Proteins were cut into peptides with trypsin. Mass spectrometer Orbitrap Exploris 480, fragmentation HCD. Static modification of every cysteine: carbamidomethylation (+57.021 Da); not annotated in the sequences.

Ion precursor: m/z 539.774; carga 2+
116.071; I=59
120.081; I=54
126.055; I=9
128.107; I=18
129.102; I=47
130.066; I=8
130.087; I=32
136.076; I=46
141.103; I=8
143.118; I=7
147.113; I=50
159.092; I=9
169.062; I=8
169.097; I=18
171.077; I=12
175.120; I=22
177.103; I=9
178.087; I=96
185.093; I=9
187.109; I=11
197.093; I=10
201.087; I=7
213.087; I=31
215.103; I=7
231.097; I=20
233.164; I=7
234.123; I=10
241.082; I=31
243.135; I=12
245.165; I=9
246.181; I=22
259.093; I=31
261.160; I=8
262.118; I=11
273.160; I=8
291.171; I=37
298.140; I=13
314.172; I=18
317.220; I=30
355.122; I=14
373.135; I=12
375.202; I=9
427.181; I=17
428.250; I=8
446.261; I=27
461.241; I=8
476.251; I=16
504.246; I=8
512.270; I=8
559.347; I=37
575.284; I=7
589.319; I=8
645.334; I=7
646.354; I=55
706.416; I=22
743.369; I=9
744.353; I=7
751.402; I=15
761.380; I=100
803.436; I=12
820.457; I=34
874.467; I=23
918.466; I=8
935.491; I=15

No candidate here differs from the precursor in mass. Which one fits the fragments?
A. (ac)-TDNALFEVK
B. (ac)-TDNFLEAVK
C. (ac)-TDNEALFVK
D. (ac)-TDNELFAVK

B, i.e. (ac)-TDNFLEAVK. Per candidate, the matched b and y ions number 7 for A, 10 for B, 7 for C and 8 for D.

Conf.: fairly confident, 85%
Annotation: 116.071 a1, 120.081 F immonium, 129.102 y1-H2O, 130.087 y1-NH3, 147.113 y1, 231.097 a2, 241.082 b2-H2O, 246.181 y2, 259.093 b2, 314.172 int. LEA, 317.220 y3, 355.122 b3-H2O, 373.135 b3, 375.202 int. NFL, 428.250 y4-H2O, 446.261 y4, 461.241 int. FLEA, 504.246 int. NFLE, 559.347 y5, 706.416 y6, 803.436 y7-NH3, 820.457 y7, 918.466 y8-NH3, 935.491 y8